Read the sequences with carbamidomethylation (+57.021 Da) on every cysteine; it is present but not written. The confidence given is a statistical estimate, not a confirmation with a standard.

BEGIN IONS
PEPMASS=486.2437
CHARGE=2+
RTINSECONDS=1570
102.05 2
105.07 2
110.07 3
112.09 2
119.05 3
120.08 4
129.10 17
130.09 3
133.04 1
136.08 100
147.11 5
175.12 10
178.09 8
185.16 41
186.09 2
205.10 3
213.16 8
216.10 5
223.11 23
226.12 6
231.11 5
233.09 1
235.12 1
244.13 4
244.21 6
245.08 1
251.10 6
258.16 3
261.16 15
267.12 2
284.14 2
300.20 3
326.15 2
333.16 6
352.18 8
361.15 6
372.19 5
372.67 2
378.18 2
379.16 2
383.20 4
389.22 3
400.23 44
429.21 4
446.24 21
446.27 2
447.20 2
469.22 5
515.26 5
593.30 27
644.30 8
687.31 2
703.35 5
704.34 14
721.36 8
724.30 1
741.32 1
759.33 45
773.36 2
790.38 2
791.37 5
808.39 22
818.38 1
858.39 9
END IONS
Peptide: LVDEDPQR (prob. 0.99)
Modifications: none
Source protein: Uncharacterized protein (EHI_083620, C4M946)
Location: 159-166
Measured neutral mass: 970.473 Da
Fragment assignments:
102.05	Imm-E
112.09	Imm-R-NH3
175.12	y(1)
185.16	a(2)
213.16	b(2)
383.20	y(3)-NH3
400.23	y(3)
515.26	y(4)
644.30	y(5)
741.32	y(6)-H2O
759.33	y(6)
858.39	y(7)

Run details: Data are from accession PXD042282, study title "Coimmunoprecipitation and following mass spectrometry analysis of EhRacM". Sample: Entamoeba histolytica HM-1:IMSS. Sample details: strain: HM-1:IMSS; material: trophozoites; genotype: empty vector (pEhEx-HA mock); treatment: DSP crosslinking; medium: BIS medium; extract: anti-HA co-immunoprecipitation eluate. Peptides were generated by digestion with trypsin. Which instrument? Orbitrap Fusion Lumos.